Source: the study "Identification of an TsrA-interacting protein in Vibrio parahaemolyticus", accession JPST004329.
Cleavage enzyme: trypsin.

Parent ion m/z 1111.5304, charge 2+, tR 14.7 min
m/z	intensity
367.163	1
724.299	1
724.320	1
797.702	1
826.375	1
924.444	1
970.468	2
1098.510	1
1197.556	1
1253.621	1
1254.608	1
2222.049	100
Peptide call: TPLNEGDEIEVTVTYDNGQK - fairly high
PTMs: none
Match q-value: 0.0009
Assigned peaks: 724.320 (y6); 924.444 (y8); 1253.621 (y11); 1098.510 (b10); 1197.556 (b11); 2222.049 (precursor)